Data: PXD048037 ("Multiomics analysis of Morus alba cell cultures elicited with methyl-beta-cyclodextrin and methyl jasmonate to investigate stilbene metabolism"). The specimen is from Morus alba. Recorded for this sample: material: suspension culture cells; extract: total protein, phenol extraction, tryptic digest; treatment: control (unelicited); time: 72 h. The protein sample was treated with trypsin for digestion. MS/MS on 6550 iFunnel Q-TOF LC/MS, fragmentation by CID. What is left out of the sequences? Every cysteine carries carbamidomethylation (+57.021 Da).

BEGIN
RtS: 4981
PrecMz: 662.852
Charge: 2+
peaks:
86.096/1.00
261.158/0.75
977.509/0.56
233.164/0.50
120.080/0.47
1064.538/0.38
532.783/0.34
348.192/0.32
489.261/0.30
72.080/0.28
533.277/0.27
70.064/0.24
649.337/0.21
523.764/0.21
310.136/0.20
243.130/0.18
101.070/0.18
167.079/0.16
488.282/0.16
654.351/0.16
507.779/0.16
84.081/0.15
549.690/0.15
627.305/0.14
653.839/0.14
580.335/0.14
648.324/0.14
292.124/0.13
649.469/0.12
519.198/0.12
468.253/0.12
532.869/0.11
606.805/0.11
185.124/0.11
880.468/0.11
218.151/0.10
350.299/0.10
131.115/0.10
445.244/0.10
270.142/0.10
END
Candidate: LFSPFGDIVMAK (very likely, 90%)
PTMs: none
Molecular formula: C63H97N13O16S
Share of listed intensity explained: 68%
Bond coverage: 5 of 11
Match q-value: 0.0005
From protein: Branchpoint-bridging protein (L484_015498, W9RS15)
Position in protein: 494-505
Stretches of unproven order: L1-F2, F5-G6, D7-M10, A11-K12
Interpreted peaks: 218.151 (y2); 880.468 (y8); 977.509 (y9); 489.261 (y9²⁺); 1064.538 (y10); 532.783 (y10²⁺); 261.158 (b2); 348.192 (b3); 445.244 (b4); 649.337 (b6); 523.764 (y10-H2O²⁺); 233.164 (a2); 653.839 (prec-H2O²⁺); 654.351 (prec-NH3²⁺); 70.064 (imm P); 72.080 (imm V); 84.081 (imm K-NH3); 86.096 (imm L/I); 120.080 (imm F)